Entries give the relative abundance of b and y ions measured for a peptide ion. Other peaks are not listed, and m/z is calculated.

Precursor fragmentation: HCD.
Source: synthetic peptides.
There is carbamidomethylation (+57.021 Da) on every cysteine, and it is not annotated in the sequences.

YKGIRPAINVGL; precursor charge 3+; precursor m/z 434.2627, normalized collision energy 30
* 132.102|53 y1+
* 189.123|41 y2+
* 288.192|1 y3+
* 292.166|12 b2+
* 349.187|1 b3+
* 393.735|9 b7++
* 450.277|18 b8++
* 507.298|100 b9++
* 556.832|8 b10++
* 585.343|8 b11++
* 618.372|3 b5+
* 786.462|3 b7+
* 899.546|9 b8+
* 1013.589|22 b9+

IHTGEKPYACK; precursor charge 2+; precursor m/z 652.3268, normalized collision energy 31
* 147.113|11 y1+
* 251.150|93 b2+
* 307.143|17 y2+
* 352.198|18 b3+
* 378.181|7 y3+
* 527.255|9 y9++
* 538.262|6 b5+
* 579.274|13 b10++
* 595.785|72 y10++
* 638.297|38 y5+
* 666.357|5 b6+
* 766.392|9 y6+
* 952.456|29 y8+
* 1053.503|100 y9+
* 1157.541|6 b10+

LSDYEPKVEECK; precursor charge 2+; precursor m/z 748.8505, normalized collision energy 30
* 147.113|7 y1+
* 201.123|9 b2+
* 307.143|22 y2+
* 316.150|19 b3+
* 436.186|7 y3+
* 445.226|10 y7++
* 479.214|4 b4+
* 565.229|9 y4+
* 591.279|19 y9++
* 608.256|9 b5+
* 648.792|17 y10++
* 664.297|7 y5+
* 692.308|32 y11++
* 792.392|3 y6+
* 889.445|100 y7+
* 932.472|4 b8+
* 1018.487|14 y8+
* 1181.551|9 y9+
* 1190.558|7 b10+
* 1296.578|7 y10+
* 1383.610|4 y11+

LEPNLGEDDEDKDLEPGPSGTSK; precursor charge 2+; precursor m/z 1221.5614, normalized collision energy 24
* 243.134|2 b2+
* 392.214|2 y4+
* 567.314|4 b5+
* 576.299|3 y6+
* 624.335|1 b6+
* 633.320|1 y7+
* 730.373|55 y8+
* 753.378|1 b7+
* 859.416|7 y9+
* 868.405|2 b8+
* 938.408|3 y18++
* 972.500|7 y10+
* 983.432|2 b9+
* 994.950|3 y19++
* 1087.527|3 y11+
* 1100.498|100 y21++
* 1104.993|2 b21++
* 1112.474|2 b10+
* 1165.019|3 y22++
* 1215.622|5 y12+
* 1227.501|4 b11+
* 1330.649|2 y13+
* 1355.596|1 b12+
* 1459.691|3 y14+
* 1470.623|8 b13+
* 1574.718|3 y15+
* 1583.707|3 b14+
* 1689.745|2 y16+
* 1712.750|19 b15+
* 1875.809|4 y18+

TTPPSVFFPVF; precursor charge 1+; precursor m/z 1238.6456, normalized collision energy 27
* 166.086|2 y1+
* 362.207|21 y3+
* 509.276|20 y4+
* 583.309|9 b6+
* 656.344|4 y5+
* 730.377|13 b7+
* 877.445|40 b8+
* 939.497|4 y8+
* 974.498|3 b9+
* 1036.550|100 y9+
* 1073.567|12 b10+

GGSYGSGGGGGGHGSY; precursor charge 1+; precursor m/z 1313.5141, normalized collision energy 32
* 463.194|73 y4+
* 520.215|30 y5+
* 577.237|24 y6+
* 634.258|35 y7+
* 691.279|43 y8+
* 748.301|43 y9+
* 805.322|59 y10+
* 851.328|10 b12+
* 892.354|33 y11+
* 949.376|67 y12+
* 988.387|100 b13+
* 1045.408|61 b14+
* 1112.439|29 y13+
* 1132.440|48 b15+
* 1199.471|17 y14+

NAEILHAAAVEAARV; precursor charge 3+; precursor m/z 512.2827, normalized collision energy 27
* 118.086|3 y1+
* 186.087|39 b2+
* 208.634|1 y4++
* 273.156|2 y5++
* 274.187|4 y2+
* 315.130|15 b3+
* 322.690|10 y6++
* 339.682|2 b6++
* 345.224|14 y3+
* 375.201|6 b7++
* 410.719|8 b8++
* 416.262|48 y4+
* 428.214|4 b4+
* 446.238|9 b9++
* 495.772|2 b10++
* 497.775|33 y10++
* 545.304|82 y5+
* 554.317|27 y11++
* 610.859|34 y12++
* 644.373|23 y6+
* 675.380|100 y13++
* 678.357|1 b6+
* 710.899|32 y14++
* 715.410|20 y7+
* 749.394|2 b7+
* 786.447|16 y8+
* 820.431|5 b8+
* 857.484|16 y9+
* 891.468|18 b9+
* 990.537|2 b10+
* 994.543|4 y10+
* 1107.627|1 y11+

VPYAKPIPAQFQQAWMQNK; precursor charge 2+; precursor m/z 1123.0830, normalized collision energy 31
* 197.128|42 b2+
* 261.156|23 y2+
* 360.192|45 b3+
* 389.214|17 y3+
* 431.229|87 b4+
* 520.255|37 y4+
* 559.324|100 b5+
* 656.377|11 b6+
* 706.334|22 y5+
* 738.856|10 y12++
* 769.461|77 b7+
* 777.371|24 y6+
* 843.925|4 y14++
* 905.430|14 y7+
* 907.972|35 y15++
* 943.491|22 y16++
* 1025.022|11 y17++
* 1033.488|11 y8+
* 1065.609|5 b10+
* 1073.549|26 y18++
* 1180.557|11 y9+
* 1212.678|5 b11+
* 1308.615|5 y10+
* 1476.705|61 y12+
* 1686.842|46 y14+

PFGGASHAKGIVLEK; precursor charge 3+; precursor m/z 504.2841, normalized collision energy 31
* 147.113|31 y1+
* 245.128|18 b2+
* 276.155|16 y2+
* 302.150|3 b3+
* 327.653|11 b7++
* 363.172|3 b8++
* 389.239|13 y3+
* 393.758|2 y7++
* 427.219|3 b9++
* 429.276|2 y8++
* 455.730|2 b10++
* 488.308|5 y4+
* 497.806|8 y9++
* 512.272|3 b11++
* 517.241|1 b6+
* 541.322|5 y10++
* 561.806|7 b12++
* 601.392|1 y5+
* 605.351|8 y12++
* 618.348|4 b13++
* 633.862|100 y13++
* 654.299|2 b7+
* 658.413|13 y6+
* 682.870|3 b14++
* 707.396|78 y14++
* 725.337|1 b8+
* 786.508|9 y7+
* 857.545|8 y8+
* 994.604|1 y9+
* 1081.636|1 y10+

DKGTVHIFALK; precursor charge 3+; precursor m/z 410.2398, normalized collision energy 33
* 147.113|100 y1+
* 244.129|2 b2+
* 260.197|10 y2+
* 319.666|8 b6++
* 331.234|5 y3+
* 364.726|7 y6++
* 376.208|4 b7++
* 402.198|1 b4+
* 414.261|2 y7++
* 449.743|2 b8++
* 478.302|11 y4+
* 485.261|2 b9++
* 493.295|8 y9++
* 501.267|4 b5+
* 591.386|5 y5+
* 638.326|6 b6+
* 728.445|3 y6+